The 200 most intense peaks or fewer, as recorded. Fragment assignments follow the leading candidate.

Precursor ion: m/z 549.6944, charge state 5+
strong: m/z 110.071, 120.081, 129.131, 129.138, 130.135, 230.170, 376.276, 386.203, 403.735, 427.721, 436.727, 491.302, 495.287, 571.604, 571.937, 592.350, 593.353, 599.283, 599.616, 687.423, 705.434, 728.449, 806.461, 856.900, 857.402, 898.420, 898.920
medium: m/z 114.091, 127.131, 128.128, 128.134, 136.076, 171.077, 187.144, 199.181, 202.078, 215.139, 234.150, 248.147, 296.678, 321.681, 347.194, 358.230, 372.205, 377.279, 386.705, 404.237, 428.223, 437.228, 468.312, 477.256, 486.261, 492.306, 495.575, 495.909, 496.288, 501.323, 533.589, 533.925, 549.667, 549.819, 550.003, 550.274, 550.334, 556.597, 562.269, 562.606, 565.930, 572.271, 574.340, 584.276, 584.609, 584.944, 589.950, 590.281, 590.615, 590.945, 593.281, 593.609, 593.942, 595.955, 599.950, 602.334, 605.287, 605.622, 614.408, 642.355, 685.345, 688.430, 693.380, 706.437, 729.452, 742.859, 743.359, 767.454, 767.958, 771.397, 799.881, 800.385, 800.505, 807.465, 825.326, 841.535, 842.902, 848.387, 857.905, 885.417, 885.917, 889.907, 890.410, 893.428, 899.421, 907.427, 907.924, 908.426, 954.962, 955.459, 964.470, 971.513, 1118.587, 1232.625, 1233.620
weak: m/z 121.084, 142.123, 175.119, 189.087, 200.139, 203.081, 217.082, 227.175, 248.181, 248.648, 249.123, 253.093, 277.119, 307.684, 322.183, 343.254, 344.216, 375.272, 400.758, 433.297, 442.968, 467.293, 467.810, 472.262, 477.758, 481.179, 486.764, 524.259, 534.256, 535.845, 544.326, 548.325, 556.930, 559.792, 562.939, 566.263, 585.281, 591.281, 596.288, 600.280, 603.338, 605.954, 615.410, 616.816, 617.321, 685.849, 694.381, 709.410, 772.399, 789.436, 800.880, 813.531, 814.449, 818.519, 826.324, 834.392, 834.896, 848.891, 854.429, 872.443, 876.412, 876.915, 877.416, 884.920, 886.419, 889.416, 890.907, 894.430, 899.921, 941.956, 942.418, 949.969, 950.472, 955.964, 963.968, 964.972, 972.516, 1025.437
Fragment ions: 376.276 -> y1 +K[TMT6plex], 491.302 -> y2 +D, 592.350 -> y3 +T, 296.678 -> y3²⁺, 705.434 -> y4 +L, 818.519 -> y5 +I, 358.230 -> b1 +[TMT6plex]-Q, 495.287 -> b2 +H, 248.147 -> b2²⁺, 642.355 -> b3 +F, 321.681 -> b3²⁺, 771.397 -> b4 +E, 386.203 -> b4²⁺, 872.443 -> b5 +T, 436.727 -> b5²⁺, 971.513 -> b6 +V, 486.261 -> b6²⁺, 1118.587 -> b7 +F, 559.792 -> b7²⁺, 1232.625 -> b8 +N, 616.816 -> b8²⁺, 685.345 -> b9²⁺ +H, 799.881 -> b11²⁺ +ND, 533.589 -> b11³⁺, 856.900 -> b12²⁺ +N, 571.604 -> b12³⁺, 907.427 -> b13²⁺ +T, 605.287 -> b13³⁺, 963.968 -> b14²⁺ +L, 574.340 -> y3-H2O, 687.423 -> y4-H2O, 344.216 -> y4-H2O²⁺, 800.505 -> y5-H2O, 400.758 -> y5-H2O²⁺, 854.429 -> b5-H2O, 427.721 -> b5-H2O²⁺, 477.256 -> b6-H2O²⁺, 848.387 -> b12-NH3²⁺, 898.420 -> b13-H2O²⁺, 954.962 -> b14-H2O²⁺, 467.293 -> a2, 187.144 -> int(TL-CO), 189.087 -> int(TD-CO), 199.181 -> int(LI-CO), 215.139 -> int(TL), 217.082 -> int(TD), 227.175 -> int(LI), 249.123 -> int(FE-CO), 277.119 -> int(FE), 481.179 -> int(NHND), 110.071 -> imm(H), 120.081 -> imm(F), 230.170 -> tag ion, 127.131 -> tag reporter, 128.128 -> tag reporter, 128.134 -> tag reporter, 129.131 -> tag reporter, 129.138 -> tag reporter, 130.135 -> tag reporter, 121.084 -> imm(F) iso1, 248.648 -> b2²⁺ iso1, 322.183 -> b3²⁺ iso1, 377.279 -> y1 iso1, 386.705 -> b4²⁺ iso1, 428.223 -> b5-H2O²⁺ iso1, 437.228 -> b5²⁺ iso1, 477.758 -> b6-H2O²⁺ iso1, 486.764 -> b6²⁺ iso1, 492.306 -> y2 iso1, 496.288 -> b2 iso1, 533.925 -> b11³⁺ iso1, 534.256 -> b11³⁺ iso2, 571.937 -> b12³⁺ iso1, 572.271 -> b12³⁺ iso2, 593.353 -> y3 iso1, 605.622 -> b13³⁺ iso1, 605.954 -> b13³⁺ iso2, 617.321 -> b8²⁺ iso1, 685.849 -> b9²⁺ iso1, 688.430 -> y4-H2O iso1, 706.437 -> y4 iso1, 772.399 -> b4 iso1, 800.385 -> b11²⁺ iso1, 800.880 -> b11²⁺ iso2, 848.891 -> b12-NH3²⁺ iso1, 857.402 -> b12²⁺ iso1, 857.905 -> b12²⁺ iso2, 898.920 -> b13-H2O²⁺ iso1, 899.421 -> b13-H2O²⁺ iso2, 899.921 -> b13-H2O²⁺ iso3, 907.924 -> b13²⁺ iso1, 908.426 -> b13²⁺ iso2, 955.459 -> b14-H2O²⁺ iso1, 955.964 -> b14-H2O²⁺ iso2, 964.470 -> b14²⁺ iso1, 964.972 -> b14²⁺ iso2, 972.516 -> b6 iso1, 1233.620 -> b8 iso1
Proposed peptides:
1) [TMT6plex]-QHFETVFNHNDNTLILTDK[TMT6plex] | 65%
2) [TMT6plex]-QHFETVFNHDNNTLILTDK[TMT6plex] | 25%
More than one peptide fits the precursor and some of the fragments.

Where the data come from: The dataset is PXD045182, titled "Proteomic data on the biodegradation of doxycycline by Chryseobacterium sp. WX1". Biological source: Chryseobacterium sp. P567. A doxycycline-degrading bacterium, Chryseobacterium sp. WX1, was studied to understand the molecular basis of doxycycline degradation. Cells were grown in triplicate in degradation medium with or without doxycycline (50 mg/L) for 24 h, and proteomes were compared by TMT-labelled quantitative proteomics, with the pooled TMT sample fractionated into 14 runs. Recorded for this sample: strain: WX1; material: cells; time: 24 h; medium: doxycycline degradation medium. For digestion, trypsin was used. Acquisition: HCD on Orbitrap Exploris 480.